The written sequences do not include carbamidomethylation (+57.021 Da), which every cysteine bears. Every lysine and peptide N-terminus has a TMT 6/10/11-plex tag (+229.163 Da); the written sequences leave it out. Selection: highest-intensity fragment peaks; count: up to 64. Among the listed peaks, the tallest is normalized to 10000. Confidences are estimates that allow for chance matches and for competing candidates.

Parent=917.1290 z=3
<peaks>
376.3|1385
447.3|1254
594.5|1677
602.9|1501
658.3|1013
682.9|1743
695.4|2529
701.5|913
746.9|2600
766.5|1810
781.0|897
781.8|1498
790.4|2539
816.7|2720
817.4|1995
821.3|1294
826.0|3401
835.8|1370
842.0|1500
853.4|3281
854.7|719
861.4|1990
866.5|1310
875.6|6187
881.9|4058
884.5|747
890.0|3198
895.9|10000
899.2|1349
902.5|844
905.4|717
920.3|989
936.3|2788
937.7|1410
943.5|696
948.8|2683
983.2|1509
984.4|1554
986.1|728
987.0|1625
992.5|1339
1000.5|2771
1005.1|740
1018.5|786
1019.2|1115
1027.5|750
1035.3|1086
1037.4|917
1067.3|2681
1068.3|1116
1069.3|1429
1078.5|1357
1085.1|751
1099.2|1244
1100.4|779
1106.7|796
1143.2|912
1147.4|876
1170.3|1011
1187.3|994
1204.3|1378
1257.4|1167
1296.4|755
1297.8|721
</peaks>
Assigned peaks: 376.3 -> y1; 447.3 -> y2; 594.5 -> y3; 602.9 -> b8++; 658.3 -> b4; 682.9 -> b9++; 695.4 -> y4; 746.9 -> b10++; 766.5 -> y5; 790.4 -> b11++; 821.3 -> b5; 826.0 -> b12++; 842.0 -> y13++; 853.4 -> y6; 866.5 -> b13-H2O++; 875.6 -> b13++; 902.5 -> b6-H2O; 920.3 -> b6; 948.8 -> b14++; 992.5 -> b15++; 1000.5 -> y7; 1019.2 -> b16-H2O++; 1078.5 -> b17++; 1143.2 -> b18-H2O++
Assignment: TTPEYVFHCQSAVM(+15.99)SATFAK
Probability correct: 99%
Elemental formula: C117[13C]8H191N27[15N]2O36S2 | Calculated monoisotopic mass: 2748.3657 Da | Error: -0.2 ppm | Intensity explained: 43% | Backbone bonds with an ion: 16 of 19 | Organism: Homo sapiens | Precursor neutral mass: 2748.365 Da

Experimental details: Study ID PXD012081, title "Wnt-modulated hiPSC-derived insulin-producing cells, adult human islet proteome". The sample originates from Homo sapiens. Sample conditions: run type: fraction series; material: hiPSC-derived pancreatic endocrine cells and adult pancreatic islets (mixed in TMT pool); extract: basic pH reversed-phase peptide fraction. Cleaved with trypsin. Instrument = Orbitrap Fusion; fragmentation = CID. Fragment masses are of low resolution, good to about 0.5 m/z.